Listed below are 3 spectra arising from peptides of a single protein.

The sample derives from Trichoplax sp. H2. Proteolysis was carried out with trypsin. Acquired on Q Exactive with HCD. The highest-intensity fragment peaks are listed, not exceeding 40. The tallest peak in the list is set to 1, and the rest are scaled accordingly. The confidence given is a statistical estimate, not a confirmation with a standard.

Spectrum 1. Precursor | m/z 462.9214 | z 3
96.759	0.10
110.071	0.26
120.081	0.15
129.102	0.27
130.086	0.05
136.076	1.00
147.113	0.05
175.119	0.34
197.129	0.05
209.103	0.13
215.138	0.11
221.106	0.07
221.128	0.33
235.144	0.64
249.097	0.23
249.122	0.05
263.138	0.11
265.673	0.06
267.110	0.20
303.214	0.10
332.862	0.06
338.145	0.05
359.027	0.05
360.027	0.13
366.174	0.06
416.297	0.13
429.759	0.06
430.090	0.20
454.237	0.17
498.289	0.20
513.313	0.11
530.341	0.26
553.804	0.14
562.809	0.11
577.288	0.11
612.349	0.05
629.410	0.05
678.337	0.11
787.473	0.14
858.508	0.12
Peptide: YVEHASAVNIKR (prob. 0.99)
Identified fragments: {"immonium H": 110.071, "immonium Y": 136.076, "y1": 175.119, "internal HA": 209.103, "a2": 235.144, "internal EH-H2O": 249.097, "b2": 263.138, "y4^2+": 265.673, "internal EH": 267.110, "y2": 303.214, "internal EHA": 338.145, "internal VEH": 366.174, "y3": 416.297, "y8^2+": 429.759, "y9^2+": 498.289, "y4-NH3": 513.313, "y4": 530.341, "y10-H2O^2+": 553.804, "y10^2+": 562.809, "y11^2+": 612.349, "y5": 629.410, "y7": 787.473, "y8": 858.508}

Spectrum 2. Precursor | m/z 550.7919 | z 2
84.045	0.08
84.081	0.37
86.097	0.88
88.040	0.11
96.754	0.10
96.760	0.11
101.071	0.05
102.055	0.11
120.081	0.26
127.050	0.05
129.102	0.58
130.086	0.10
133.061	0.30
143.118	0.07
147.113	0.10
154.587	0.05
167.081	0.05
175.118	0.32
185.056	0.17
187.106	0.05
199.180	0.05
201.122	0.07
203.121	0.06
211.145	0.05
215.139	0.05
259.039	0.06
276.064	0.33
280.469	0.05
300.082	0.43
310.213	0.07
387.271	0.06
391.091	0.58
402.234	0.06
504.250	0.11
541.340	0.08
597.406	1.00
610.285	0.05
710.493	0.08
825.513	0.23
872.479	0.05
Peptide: DC(cam)DIPIVIR (prob. 0.99)
Identified fragments: {"immonium L/I": 86.097, "a1": 88.040, "y1": 175.118, "internal IP": 211.145, "b2": 276.064, "internal PIV": 310.213, "y3": 387.271, "b3": 391.091, "y5": 597.406, "y6": 710.493, "y7": 825.513}

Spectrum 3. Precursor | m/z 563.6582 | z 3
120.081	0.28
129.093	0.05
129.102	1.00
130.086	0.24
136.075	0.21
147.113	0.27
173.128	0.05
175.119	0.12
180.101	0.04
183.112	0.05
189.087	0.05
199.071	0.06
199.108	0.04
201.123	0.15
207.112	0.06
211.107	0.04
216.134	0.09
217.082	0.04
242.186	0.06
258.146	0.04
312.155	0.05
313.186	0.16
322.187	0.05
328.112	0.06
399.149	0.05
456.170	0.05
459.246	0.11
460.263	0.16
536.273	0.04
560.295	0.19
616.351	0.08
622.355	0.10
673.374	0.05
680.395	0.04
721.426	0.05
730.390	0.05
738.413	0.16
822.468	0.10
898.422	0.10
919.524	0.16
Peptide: ESLKPSKPTVSQIFK (prob. 0.99)
Identified fragments: {"immonium F": 120.081, "y1-H2O": 129.102, "y1-NH3": 130.086, "y1": 147.113, "a2": 189.087, "b2-H2O": 199.071, "b2": 217.082, "b3-H2O": 312.155, "internal KPS": 313.186, "y8^2+": 460.263, "y11^2+": 616.351, "y5": 622.355, "y12^2+": 680.395, "y6": 721.426, "y7": 822.468, "y8": 919.524}

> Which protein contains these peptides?
Aldehyde dehydrogenase domain-containing protein (TRIADDRAFT_23891, B3RW19, Trichoplax adhaerens).

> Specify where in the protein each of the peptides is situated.
ESLKPSKPTVSQIFK (24-38), DCDIPIVIR (159-167), YVEHASAVNIKR (799-810).

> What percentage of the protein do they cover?
Covered residues: 36/852 (4%).